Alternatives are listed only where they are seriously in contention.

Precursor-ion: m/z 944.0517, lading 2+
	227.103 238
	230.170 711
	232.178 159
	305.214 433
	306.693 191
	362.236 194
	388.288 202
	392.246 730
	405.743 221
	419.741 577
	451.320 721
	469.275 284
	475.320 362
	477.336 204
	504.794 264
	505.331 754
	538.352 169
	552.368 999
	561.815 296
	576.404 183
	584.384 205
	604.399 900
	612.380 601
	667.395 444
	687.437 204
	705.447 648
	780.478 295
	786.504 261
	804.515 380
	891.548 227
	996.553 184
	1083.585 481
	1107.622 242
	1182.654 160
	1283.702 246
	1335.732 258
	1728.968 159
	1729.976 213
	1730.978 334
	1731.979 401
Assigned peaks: 451.320: y1+ +K(tmtpro); 552.368: y2+ +T; 667.395: y3+ +D; 780.478: y4+ +I; 996.553: y6+ +SE; 1083.585: y7+ +S; 1182.654: y8+ +V; 1283.702: y9+ +T; 392.246: b1+ +(tmtpro)-S; 505.331: b2+ +L; 604.399: b3+ +V; 705.447: b4+ +T; 804.515: b5+ +V; 891.548: b6+ +S; 1107.622: b8+ +SE; 1335.732: b10+ +ID; 687.437: b4-H2O+; 786.504: b5-H2O+; 477.336: a2+; 576.404: a3+; 305.214: cleaved tag
Ranking:
* (tmtpro)-SLVTVSSEIDTK(tmtpro)	0.99
Precursor mass error: +1.6 ppm
Bonds covered: 10 of 11
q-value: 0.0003
Precursor neutral mass: 1886.089 Da
Order not shown by the fragments: S7-E8

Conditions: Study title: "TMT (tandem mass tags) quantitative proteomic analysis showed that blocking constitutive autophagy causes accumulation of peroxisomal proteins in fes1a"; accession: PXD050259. Origin (species): Arabidopsis thaliana. Experimental condition: material: seedlings; medium: MS solid medium. Proteins were cut into peptides with trypsin. Which instrument and fragmentation? Q Exactive HF and HCD.